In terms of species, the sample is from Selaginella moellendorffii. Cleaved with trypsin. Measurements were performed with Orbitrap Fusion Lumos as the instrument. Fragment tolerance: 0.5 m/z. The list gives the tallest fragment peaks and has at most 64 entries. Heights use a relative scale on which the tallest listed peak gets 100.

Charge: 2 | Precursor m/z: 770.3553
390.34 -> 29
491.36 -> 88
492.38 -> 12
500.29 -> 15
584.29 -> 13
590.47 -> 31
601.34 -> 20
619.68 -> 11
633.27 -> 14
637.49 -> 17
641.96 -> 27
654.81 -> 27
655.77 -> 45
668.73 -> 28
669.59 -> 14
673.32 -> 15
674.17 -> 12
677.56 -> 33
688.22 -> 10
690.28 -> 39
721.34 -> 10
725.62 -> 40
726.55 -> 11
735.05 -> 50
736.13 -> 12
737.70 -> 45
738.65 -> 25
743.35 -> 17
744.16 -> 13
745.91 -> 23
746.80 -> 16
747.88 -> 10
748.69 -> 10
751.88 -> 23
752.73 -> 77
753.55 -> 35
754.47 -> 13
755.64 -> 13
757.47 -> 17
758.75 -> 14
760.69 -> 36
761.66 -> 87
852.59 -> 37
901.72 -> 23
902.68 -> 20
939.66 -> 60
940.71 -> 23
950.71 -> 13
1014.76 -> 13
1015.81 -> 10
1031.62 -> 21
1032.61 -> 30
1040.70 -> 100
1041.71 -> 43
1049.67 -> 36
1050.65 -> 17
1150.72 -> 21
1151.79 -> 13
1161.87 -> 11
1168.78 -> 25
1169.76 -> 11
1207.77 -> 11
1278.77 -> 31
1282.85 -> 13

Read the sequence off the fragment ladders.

Neutral precursor mass: 1538.696 Da, from m/z 770.3553 at charge 2+.

y series, C-terminal residue first, counted from water plus a proton (19.018):
y? 390.34: +371.32 = residues not identified by this step
y? 491.36: +101.02 = T
y? 590.47: +99.11 = V
y? 737.70: +147.23 = F
y? 852.59: +114.89 = D
y? 939.66: +87.07 = S
y? 1040.70: +101.04 = T
y? 1168.78: +128.08 = K/Q
y? 1282.85: +114.07 = N
MH+ minus the last y ion: 256.85 = a mass that would fit A + W, or E + K/Q, or R + T

From a start of one proton (1.007), the b ions read from the N-terminal end:
b? 500.29: +499.28 = residues not identified by this step
b? 601.34: +101.05 = T
b? 950.71: +349.37 = a mass that would fit W + Y
b? 1049.67: +98.96 = V
b? 1150.72: +101.05 = T
b? 1207.77: +57.05 = G
b? 1278.77: +71.00 = A
Step from the last b ion to MH+ less water: 242.92 = a mass that would fit D + K/Q, or E + N, or G + W, or R + S

From these steps alone: (256.85 Da)N(K/Q)TSDFVTGA(242.92 Da).

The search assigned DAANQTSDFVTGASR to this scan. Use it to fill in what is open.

The gap of 256.85 is DAA, calculated 257.101.
The gap of 242.92 is SR, calculated 243.133.
Its calculated mass is 1538.696 Da, and the precursor gives 1538.696.

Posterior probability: 99%
Matched peaks:
mz,ion
390.34,y4
491.36,y5 +T
590.47,y6 +V
737.70,y7 +F
852.59,y8 +D
939.66,y9 +S
1040.70,y10 +T
1168.78,y11 +Q
1282.85,y12 +N
641.96,y12^2
677.56,y13^2 +A
500.29,b5
601.34,b6 +T
950.71,b9 +SDF
1049.67,b10 +V
1150.72,b11 +T
1207.77,b12 +G
1278.77,b13 +A
1031.62,b10-18
1032.61,b10-17
761.66,prec-18^2
492.38,y5 iso1
738.65,y7 iso1
940.71,y9 iso1
1041.71,y10 iso1
1050.65,b10 iso1
1151.79,b11 iso1
1169.76,y11 iso1